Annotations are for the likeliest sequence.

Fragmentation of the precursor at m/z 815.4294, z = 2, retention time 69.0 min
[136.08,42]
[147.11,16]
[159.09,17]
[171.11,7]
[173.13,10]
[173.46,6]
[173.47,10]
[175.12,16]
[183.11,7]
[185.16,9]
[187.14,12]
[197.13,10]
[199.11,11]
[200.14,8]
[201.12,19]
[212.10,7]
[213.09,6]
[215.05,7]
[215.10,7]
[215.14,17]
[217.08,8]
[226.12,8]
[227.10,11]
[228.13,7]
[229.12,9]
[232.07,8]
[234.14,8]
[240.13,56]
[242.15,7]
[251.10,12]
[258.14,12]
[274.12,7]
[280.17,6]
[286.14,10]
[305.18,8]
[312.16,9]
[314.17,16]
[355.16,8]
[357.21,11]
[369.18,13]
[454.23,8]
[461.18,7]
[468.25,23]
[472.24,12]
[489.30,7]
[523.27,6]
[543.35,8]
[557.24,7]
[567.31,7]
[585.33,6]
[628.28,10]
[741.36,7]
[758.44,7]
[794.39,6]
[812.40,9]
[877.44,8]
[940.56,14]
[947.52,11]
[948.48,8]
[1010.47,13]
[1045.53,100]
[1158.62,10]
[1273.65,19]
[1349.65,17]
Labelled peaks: 147.11 y1, 234.14 y2, 305.18 y3, 489.30 y5, 877.44 y8, 948.48 y9, 1045.53 y10, 523.27 y10^2+, 1158.62 y11, 1273.65 y12, 258.14 b3, 357.21 b4, 472.24 b5, 585.33 b6, 240.13 b3-H2O, 454.23 b5-H2O, 567.31 b6-H2O, 314.17 internal VVD, 557.24 internal PALC[Carbamidomethyl]D, 628.28 internal PALC[Carbamidomethyl]DA
Proposed peptide: GTVVDIPALC[Carbamidomethyl]DALASK - confident, 99%
Modifications: carbamidomethylation on C10
Monoisotopic mass: 1628.8444 Da
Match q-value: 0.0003
Precursor neutral mass: 1628.844 Da

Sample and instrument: Fecal and culture pellets lysed in SDS/DTT with sonication, TCA/acetone precipitation, urea resolubilisation, iodoacetamide alkylation, FASP trypsin digestion, desalting; spike-in mixes analysed by nanoLC-MS/MS (XSelect CSH C18) on Orbitrap Fusion in DDA mode. Recorded for this sample: organism: mouse gut microbiome with Escherichia coli spike-in; material: feces peptides spiked with E. coli peptides; treatment: 13C-labeled E. coli peptide spike-in; dose: 2 atom% 13C. Digestion enzyme: trypsin. The measurements used Orbitrap Fusion as the mass spectrometer and HCD for fragmentation.